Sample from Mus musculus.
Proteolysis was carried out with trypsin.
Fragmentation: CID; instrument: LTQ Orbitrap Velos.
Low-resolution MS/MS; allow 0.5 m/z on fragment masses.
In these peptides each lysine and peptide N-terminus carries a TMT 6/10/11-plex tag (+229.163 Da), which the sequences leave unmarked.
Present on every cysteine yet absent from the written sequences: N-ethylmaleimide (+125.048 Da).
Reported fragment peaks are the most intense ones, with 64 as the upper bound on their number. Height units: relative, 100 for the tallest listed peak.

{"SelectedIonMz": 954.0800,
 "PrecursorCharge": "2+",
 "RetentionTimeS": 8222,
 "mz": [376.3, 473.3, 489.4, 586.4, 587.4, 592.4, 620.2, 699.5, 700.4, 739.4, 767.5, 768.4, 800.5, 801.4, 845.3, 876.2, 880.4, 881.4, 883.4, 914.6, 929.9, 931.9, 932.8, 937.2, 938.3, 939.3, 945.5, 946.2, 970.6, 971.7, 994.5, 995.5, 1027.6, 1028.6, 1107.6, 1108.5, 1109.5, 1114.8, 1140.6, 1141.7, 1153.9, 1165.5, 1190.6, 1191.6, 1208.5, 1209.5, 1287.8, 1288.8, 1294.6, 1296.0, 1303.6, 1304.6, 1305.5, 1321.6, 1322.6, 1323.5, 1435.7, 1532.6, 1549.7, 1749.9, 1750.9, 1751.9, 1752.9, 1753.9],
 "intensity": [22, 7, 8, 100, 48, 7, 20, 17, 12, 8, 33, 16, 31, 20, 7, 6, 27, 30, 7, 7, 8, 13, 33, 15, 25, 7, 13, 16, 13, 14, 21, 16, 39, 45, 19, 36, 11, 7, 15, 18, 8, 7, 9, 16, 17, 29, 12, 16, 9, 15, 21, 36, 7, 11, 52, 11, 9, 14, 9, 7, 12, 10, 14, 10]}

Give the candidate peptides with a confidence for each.
ENFFLGGITLPLK - high

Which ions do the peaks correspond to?
376.3 (y1+), 473.3 (b2+), 489.4 (y2+), 586.4 (y3+), 587.4 (y3+ isotope), 592.4 (a3+), 620.2 (b3+), 699.5 (y4+), 739.4 (a4+), 767.5 (b4+), 768.4 (b4+ isotope), 800.5 (y5+), 801.4 (y5+ isotope), 880.4 (b5+), 970.6 (y7+), 994.5 (b7+), 995.5 (b7+ isotope), 1027.6 (y8+), 1107.6 (b8+), 1140.6 (y9+), 1190.6 (b9-H2O+), 1191.6 (b9-NH3+), 1208.5 (b9+), 1287.8 (y10+), 1321.6 (b10+)